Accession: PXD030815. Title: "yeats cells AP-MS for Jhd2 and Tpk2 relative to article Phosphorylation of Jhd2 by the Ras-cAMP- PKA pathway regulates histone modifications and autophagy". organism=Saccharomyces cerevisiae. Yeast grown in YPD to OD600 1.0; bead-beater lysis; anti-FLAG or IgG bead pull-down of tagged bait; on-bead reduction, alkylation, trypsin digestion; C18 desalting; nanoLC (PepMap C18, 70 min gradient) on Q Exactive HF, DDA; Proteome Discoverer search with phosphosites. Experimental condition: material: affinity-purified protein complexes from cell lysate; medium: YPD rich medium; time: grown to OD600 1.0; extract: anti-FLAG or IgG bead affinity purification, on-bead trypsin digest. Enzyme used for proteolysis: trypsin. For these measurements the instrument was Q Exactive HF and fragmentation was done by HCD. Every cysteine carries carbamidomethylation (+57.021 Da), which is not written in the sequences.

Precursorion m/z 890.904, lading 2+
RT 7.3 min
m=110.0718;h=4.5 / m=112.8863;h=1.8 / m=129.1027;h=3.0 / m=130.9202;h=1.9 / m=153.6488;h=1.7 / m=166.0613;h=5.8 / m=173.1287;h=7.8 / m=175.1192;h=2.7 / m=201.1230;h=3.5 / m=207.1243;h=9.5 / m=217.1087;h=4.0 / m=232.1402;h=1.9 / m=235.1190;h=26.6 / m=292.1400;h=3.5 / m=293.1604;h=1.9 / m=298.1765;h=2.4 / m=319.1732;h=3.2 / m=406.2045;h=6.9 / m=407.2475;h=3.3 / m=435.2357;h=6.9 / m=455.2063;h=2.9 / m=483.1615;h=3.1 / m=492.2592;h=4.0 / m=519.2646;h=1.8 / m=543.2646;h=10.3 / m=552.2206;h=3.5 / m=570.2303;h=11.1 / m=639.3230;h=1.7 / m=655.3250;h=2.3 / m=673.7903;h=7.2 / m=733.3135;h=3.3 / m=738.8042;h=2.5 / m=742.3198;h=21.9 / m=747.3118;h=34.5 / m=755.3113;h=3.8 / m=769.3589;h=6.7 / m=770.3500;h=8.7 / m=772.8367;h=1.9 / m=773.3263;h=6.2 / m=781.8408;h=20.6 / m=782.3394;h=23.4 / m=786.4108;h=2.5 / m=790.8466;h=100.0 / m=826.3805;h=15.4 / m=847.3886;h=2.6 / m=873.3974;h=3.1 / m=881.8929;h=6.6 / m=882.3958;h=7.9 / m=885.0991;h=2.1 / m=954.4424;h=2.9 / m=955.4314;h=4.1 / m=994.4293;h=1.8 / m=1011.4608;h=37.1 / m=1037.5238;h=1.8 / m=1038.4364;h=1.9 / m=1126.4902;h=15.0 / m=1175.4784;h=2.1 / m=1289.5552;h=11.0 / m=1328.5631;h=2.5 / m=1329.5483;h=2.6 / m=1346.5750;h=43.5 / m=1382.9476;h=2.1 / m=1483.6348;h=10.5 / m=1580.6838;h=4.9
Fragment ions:
m/z 175.12: y1
m/z 232.14: y2
m/z 319.17: y3
m/z 406.20: y4
m/z 543.26: y5
m/z 769.36: y7
m/z 826.38: y8
m/z 954.44: y9
m/z 1011.46: y10
m/z 1126.49: y11
m/z 1289.56: y12
m/z 1346.58: y13
m/z 673.79: y13 2+
m/z 1483.63: y14
m/z 742.32: y14 2+
m/z 1580.68: y15
m/z 790.85: y15 2+
m/z 847.39: y16 2+
m/z 201.12: b2
m/z 298.18: b3
m/z 435.24: b4
m/z 492.26: b5
m/z 655.33: b6
m/z 770.35: b7
m/z 955.43: b9
m/z 1328.56: y13-H2O
m/z 1329.55: y13-NH3
m/z 733.31: y14-H2O 2+
m/z 781.84: y15-H2O 2+
m/z 782.34: y15-NH3 2+
m/z 173.13: a2
m/z 881.89: parent-H2O 2+
m/z 882.40: parent-NH3 2+
m/z 207.12: internal PH-CO
m/z 235.12: internal PH
m/z 292.14: internal PHG
m/z 455.21: internal PHGY
m/z 570.23: internal PHGYD
m/z 110.07: H immonium
Proposed peptide: SLPHGYDGQGPEHSSGR, 99%
Formula: C74H109N25O27
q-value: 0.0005